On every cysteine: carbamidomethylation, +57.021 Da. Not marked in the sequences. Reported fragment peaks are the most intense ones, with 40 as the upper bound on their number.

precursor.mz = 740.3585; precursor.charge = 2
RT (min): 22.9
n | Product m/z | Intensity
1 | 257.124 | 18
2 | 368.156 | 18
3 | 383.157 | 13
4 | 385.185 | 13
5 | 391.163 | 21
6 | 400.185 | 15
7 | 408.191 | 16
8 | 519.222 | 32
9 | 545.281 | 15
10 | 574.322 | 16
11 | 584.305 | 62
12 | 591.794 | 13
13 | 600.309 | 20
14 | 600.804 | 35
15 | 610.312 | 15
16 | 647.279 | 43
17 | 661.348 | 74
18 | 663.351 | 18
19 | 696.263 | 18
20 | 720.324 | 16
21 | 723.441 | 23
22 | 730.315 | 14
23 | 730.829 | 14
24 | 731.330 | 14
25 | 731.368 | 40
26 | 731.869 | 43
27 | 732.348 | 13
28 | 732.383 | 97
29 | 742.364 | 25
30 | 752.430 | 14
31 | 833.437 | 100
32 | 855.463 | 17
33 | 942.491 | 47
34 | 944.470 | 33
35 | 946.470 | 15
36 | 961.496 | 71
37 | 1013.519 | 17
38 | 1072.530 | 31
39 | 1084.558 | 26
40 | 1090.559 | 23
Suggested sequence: FDQQQTASNDVVK
Estimated confidence: 0.99
Also possible: none
Molecular formula: C62H98N18O24; Calculated monoisotopic mass: 1478.7001 Da; Error: +1.6 ppm; Explained intensity: 54%; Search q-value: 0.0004; Residues whose order the peaks leave open: F1-Q3, N9-K13
Identified fragments:
y5 574.322
y6 +S 661.348
y7 +A 732.383
y8 +T 833.437
y9 +Q 961.496
y10++ +Q 545.281
b3 +FDQ 391.163
b4 +Q 519.222
b5 +Q 647.279
y9-NH3 944.470
y10-NH3 1072.530
y11-H2O++ 600.309
y11-NH3++ 600.804
b6-H2O 730.315
int QQ 257.124
int QQQ 385.185

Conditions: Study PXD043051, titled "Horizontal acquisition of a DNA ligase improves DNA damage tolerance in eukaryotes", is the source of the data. Sample source (organism): Adineta vaga. Sample conditions: material: whole animal soluble protein extract. Proteolytic enzyme: trypsin. Source instrument: timsTOF Pro.